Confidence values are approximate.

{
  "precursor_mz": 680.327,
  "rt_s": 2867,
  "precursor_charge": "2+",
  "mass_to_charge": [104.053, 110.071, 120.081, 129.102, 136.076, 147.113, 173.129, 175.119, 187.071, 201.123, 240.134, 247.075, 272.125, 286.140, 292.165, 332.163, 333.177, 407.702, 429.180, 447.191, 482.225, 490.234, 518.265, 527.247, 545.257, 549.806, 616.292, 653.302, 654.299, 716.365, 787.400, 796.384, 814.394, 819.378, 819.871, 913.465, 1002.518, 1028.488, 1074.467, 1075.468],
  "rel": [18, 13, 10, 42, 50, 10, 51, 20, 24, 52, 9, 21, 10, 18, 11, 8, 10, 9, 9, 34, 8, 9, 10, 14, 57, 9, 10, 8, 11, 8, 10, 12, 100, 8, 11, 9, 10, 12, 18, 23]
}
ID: SLMDVPTAPN(deam)GEK 98%
Modifications: deamidation on N10; Monoisotopic mass: 1358.6388 Da; Matched intensity: 65%; Backbone bonds with an ion: 8 of 12; Order taken from the database: S1-L2, P6-T7, P9-N10, G11-E12
Assigned peaks:
- 147.113: y1
- 333.177: y3
- 545.257: y5
- 616.292: y6
- 814.394: y8
- 407.702: y8++
- 913.465: y9
- 1028.488: y10
- 201.123: b2
- 332.163: b3
- 447.191: b4
- 129.102: y1-H2O
- 527.247: y5-H2O
- 796.384: y8-H2O
- 429.180: b4-H2O
- 173.129: a2
- 187.071: internal GE
- 247.075: internal MD
- 482.225: internal PTAPN(deam)
- 104.053: M immonium

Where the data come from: Species: Maribacter sp. MAR_2009_72. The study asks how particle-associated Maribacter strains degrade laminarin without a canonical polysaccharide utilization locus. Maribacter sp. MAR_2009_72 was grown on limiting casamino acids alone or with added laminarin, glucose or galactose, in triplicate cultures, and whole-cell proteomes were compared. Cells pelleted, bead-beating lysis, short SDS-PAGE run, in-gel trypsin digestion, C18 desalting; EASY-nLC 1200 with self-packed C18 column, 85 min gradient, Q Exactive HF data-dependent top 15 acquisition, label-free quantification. Recorded for this sample: strain: MAR_2009_72 (DSM 29384); material: cells; medium: HaHa_100V with 0.3 g/L casamino acids; treatment: galactose; dose: 2 g/L; time: harvest at OD600 0.25. Enzyme used for proteolysis: trypsin. MS/MS on Q Exactive HF, fragmentation by HCD.